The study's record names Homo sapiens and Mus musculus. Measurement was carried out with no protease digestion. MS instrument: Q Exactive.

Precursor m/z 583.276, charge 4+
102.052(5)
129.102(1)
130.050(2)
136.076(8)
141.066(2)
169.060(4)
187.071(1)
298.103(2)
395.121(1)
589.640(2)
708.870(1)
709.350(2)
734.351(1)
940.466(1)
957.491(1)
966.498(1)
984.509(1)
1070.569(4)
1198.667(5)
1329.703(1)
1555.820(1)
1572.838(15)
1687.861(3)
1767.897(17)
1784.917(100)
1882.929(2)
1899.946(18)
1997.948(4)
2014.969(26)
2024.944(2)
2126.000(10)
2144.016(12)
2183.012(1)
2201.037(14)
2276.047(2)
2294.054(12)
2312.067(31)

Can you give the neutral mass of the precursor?
Result 2329.075 Da; calc: (m/z − 1.00728) × 4.

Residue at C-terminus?
Glycine, G.

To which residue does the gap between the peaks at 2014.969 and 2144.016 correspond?
The observed gap, 129.047, agrees with the residue mass of glutamate (E), 129.043.

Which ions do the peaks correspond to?
957.491,y8
1070.569,y9 +L
1198.667,y10 +K
1329.703,y11 +M
708.870,y12++ +S
1572.838,y13 +R
1687.861,y14 +D
1784.917,y15 +P
1899.946,y16 +D
2014.969,y17 +D
2144.016,y18 +E
2201.037,y19 +G
734.351,y19+++
187.071,b2 +EG
940.466,y8-NH3
1555.820,y13-NH3
1767.897,y15-NH3
1882.929,y16-NH3
1997.948,y17-NH3
2126.000,y18-H2O
2183.012,y19-H2O
169.060,b2-H2O
298.103,b3-H2O
136.076,imm. Y

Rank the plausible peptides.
{"EGEDDPDRSMKLSFRTRAYG": "99%"}

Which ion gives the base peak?
That's y15 at m/z 1784.917, in other words the last 15 residues (PDRSMKLSFRTRAYG), charge 1+.

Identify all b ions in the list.
b2.

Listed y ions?
y8, y9, y10, y11, y12, y13, y14, y15, y16, y17, y18 and y19.